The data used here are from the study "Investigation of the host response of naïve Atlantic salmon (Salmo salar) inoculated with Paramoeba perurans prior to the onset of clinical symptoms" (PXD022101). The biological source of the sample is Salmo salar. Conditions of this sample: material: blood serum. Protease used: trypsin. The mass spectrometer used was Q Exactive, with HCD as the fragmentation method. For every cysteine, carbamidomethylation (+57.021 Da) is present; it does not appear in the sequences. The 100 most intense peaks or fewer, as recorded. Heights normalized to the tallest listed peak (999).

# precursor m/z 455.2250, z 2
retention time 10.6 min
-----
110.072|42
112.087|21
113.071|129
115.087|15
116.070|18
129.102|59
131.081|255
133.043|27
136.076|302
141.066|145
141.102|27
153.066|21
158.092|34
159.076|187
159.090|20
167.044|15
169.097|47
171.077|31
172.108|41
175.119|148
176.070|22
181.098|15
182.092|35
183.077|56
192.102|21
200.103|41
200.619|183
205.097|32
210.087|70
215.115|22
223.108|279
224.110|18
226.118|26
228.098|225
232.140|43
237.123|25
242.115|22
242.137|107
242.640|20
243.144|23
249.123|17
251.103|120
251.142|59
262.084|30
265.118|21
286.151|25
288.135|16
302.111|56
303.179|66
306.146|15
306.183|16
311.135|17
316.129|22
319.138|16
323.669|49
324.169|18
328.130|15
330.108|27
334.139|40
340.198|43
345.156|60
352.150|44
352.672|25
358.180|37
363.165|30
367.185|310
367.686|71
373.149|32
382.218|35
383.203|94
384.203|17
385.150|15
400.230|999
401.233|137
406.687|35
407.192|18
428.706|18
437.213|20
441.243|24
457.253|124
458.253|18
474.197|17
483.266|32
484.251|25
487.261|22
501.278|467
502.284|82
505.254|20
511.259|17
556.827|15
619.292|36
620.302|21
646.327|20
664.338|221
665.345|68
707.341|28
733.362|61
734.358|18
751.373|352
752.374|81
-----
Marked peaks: R-NH3 immonium at 112.087; a2 at 131.081; Y immonium at 136.076; b2-H2O at 141.066; int(PA-CO) at 141.102; y1-NH3 at 158.092; b2 at 159.076; int(PA) at 169.097; y1 at 175.119; y4^2 at 200.619; y2-NH3 at 215.115; int(SY-CO) at 223.108; int(SY-CO) M+1 at 224.110; int(PAG) at 226.118; b3-H2O at 228.098; y2 at 232.140; int(YT-CO) at 237.123; y5-H2O^2 at 242.137; y5-H2O^2 M+1 at 242.640; int(SY) at 251.103; y5^2 at 251.142; int(YT) at 265.118; y3-NH3 at 286.151; y3 at 303.179; y6-H2O^2 at 323.669; y6-H2O^2 M+1 at 324.169; int(TSY-H2O) at 334.139; int(TSY) at 352.150; y7-H2O^2 at 367.185; y7-H2O^2 M+1 at 367.686; y4-H2O at 382.218; y4-NH3 at 383.203; y4-NH3 M+1 at 384.203; y4 at 400.230; y4 M+1 at 401.233; y5-H2O at 483.266; y5-NH3 at 484.251; y5 at 501.278; y5 M+1 at 502.284; y6-H2O at 646.327; y6 at 664.338; y6 M+1 at 665.345; y7-H2O at 733.362; y7 at 751.373; y7 M+1 at 752.374
ID: GTSYTPAGR
Posterior probability: 0.99
Lower-ranked matches: none found
Mods: none
Molecular formula: C38H60N12O14
Monoisotopic mass: 908.4352 Da
Precursor error: +0.3 ppm
Measured neutral mass: 908.435 Da